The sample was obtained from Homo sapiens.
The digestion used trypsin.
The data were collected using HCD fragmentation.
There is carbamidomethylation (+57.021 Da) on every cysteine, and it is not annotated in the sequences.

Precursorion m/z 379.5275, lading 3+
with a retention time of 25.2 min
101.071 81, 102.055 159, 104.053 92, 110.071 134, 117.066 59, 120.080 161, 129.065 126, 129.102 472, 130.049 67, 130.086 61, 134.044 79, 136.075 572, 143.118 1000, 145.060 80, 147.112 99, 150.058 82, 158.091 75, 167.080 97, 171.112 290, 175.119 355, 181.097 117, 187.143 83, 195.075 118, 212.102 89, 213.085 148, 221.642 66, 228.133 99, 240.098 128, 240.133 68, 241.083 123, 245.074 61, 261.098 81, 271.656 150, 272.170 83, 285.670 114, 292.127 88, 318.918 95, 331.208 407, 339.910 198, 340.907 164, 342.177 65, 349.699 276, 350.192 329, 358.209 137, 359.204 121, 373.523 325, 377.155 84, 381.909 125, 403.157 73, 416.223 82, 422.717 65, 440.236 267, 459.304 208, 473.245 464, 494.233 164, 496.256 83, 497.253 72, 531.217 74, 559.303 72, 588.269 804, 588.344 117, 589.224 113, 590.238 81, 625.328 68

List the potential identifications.
QEYQEKGVR, 99%

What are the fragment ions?
y1 = 175.119, y3 = 331.208, y4 = 459.304, y5 = 588.344, y7^2 = 440.236, y1-NH3 = 158.091, y4-NH3^2 = 221.642, y5-H2O^2 = 285.670, y6-H2O^2 = 349.699, y6-NH3^2 = 350.192, b2-H2O = 240.098, b2-NH3 = 241.083, b3-H2O = 403.157, b4-H2O = 531.217, a1 = 101.071, parent-H2O^3 = 373.523, imm(E) = 102.055, imm(Y) = 136.075

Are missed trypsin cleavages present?
Yes: after K6 (1 in all).

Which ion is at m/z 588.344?
m/z 588.344: y5, the last 5 residues (EKGVR), charge 1+.

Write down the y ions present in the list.
y1, y3, y4, y5 and y7.